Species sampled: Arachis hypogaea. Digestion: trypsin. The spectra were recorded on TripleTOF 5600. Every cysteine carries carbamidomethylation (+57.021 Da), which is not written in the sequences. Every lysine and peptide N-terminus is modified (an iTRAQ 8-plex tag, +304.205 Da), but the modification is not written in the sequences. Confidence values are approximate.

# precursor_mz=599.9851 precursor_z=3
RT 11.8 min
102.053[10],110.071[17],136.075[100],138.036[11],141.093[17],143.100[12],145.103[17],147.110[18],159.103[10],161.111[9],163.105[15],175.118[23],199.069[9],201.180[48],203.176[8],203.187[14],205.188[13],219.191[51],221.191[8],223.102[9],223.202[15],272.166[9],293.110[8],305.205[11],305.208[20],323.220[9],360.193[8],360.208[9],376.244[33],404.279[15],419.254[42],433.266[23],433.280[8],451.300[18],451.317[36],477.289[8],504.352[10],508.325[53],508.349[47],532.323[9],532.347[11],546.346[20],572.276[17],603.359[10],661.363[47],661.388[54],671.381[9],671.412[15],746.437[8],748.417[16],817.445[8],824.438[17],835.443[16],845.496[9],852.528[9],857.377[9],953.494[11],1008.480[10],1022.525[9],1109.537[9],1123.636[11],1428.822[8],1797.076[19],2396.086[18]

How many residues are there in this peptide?
A total of 11 residues.

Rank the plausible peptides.
* AGIDYESSYGK | 0.99

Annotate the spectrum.
136.08 (imm(Y)), 661.39 (b4+), 508.35 (y2+), 451.32 (y1+), 376.24 (b1+), 433.27 (b2+), 546.35 (b3+), 824.44 (b5+), 671.41 (y3+), 953.49 (b6+), 102.05 (imm(E)), 1109.54 (b8-H2O+), 1022.53 (b7-H2O+)

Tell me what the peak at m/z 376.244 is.
m/z 376.244 is assigned as b1+, that is, the first residue (A), charge 1+.

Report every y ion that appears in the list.
y1, y2 and y3.